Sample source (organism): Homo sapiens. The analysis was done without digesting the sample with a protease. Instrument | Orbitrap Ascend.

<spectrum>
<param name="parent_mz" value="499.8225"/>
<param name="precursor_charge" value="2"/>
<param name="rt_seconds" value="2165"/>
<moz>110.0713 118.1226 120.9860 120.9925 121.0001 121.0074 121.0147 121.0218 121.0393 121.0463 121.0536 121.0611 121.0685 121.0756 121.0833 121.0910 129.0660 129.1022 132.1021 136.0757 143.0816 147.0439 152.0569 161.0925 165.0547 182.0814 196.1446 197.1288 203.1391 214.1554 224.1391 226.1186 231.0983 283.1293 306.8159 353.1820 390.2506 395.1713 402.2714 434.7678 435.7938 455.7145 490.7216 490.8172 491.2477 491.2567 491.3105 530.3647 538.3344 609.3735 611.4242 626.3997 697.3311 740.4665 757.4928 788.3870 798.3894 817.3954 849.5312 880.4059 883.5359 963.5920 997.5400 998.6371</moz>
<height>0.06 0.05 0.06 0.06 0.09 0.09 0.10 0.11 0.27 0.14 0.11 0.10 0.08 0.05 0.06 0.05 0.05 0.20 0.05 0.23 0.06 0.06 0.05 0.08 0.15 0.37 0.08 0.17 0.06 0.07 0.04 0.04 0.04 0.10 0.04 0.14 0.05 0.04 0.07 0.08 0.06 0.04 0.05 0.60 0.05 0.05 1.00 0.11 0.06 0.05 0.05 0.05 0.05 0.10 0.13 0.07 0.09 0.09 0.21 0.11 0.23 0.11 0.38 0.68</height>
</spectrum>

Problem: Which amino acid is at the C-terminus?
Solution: Leucine or isoleucine (L/I)

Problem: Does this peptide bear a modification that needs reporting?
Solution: The answer is no.

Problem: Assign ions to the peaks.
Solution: 132.1021 -> y1 +L, 203.1391 -> y2 +A, 402.2714 -> y4 +KA, 530.3647 -> y5 +K, 757.4928 -> y7 +QV, 435.7938 -> y8 2+ +L, 740.4665 -> y7-NH3, 224.1391 -> b2-H2O, 353.1820 -> b3-NH3, 849.5312 -> b8-H2O, 214.1554 -> a2, 490.8172 -> precursor-H2O 2+, 491.3105 -> precursor-NH3 2+, 998.6371 -> precursor

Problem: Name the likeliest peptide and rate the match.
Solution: QLQVKKAAL
Certainty: 99%
Not ruled out: none found

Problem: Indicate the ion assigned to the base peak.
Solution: The ion precursor-NH3 2+ accounts for m/z 491.3105: the whole peptide after loss of ammonia.